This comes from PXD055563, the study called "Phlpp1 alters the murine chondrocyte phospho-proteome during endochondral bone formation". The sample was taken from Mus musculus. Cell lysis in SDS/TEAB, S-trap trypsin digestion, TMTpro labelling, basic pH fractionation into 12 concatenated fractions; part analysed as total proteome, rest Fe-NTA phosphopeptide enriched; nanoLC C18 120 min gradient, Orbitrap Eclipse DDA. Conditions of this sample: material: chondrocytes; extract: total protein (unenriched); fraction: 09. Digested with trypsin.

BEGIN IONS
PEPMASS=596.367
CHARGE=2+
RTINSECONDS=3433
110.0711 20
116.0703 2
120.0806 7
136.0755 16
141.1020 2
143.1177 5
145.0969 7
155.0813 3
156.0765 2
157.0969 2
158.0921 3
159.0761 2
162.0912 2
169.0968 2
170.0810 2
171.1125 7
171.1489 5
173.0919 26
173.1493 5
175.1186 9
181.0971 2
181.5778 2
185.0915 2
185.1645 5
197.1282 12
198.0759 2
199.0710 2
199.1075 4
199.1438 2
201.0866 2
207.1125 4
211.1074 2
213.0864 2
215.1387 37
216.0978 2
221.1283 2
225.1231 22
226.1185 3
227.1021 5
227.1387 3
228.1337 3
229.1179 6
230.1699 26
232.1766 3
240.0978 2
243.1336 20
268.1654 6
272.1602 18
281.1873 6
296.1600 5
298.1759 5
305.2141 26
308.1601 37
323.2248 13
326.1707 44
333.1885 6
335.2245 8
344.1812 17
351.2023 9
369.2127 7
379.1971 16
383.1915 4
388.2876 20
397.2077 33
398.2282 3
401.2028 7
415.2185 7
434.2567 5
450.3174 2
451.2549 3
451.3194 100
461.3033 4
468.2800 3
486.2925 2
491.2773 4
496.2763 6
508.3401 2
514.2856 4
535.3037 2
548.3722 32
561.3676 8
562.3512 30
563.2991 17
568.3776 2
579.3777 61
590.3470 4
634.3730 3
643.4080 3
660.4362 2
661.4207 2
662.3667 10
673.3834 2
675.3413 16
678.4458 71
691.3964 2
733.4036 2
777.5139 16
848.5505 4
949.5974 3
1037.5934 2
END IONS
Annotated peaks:
y1 +K[+304.2071]	451.3194
y2 +Q	579.3777
y3 +V	678.4458
y4 +V	777.5139
y5 +A	848.5505
y6 +T	949.5974
b2 +EL	243.1336
b3 +T	344.1812
b4 +A	415.2185
b5 +V	514.2856
y2-H2O	561.3676
y2-NH3	562.3512
y3-H2O	660.4362
y3-NH3	661.4207
b2-H2O	225.1231
b3-H2O	326.1707
b4-H2O	397.2077
b5-H2O	496.2763
a2	215.1387
a5	486.2925
int. AV-CO	143.1177
int. TA-CO	145.0969
int. TA-H2O	155.0813
int. AV	171.1125
int. VV-CO	171.1489
int. TA	173.0919
int. VV	199.1438
int. VQ	228.1337
int. TAV	272.1602
whole tag	305.2141
Best candidate: ELTAVVQK[+304.2071]
Estimated probability: 0.99
Modifications: a TMTpro tag on K8
Molecular formula: C47[13C]7H95N11[15N]2O16
Share of listed intensity explained: 57%
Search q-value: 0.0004
Protein's organism: Mus musculus
Observed mass: 1190.719 Da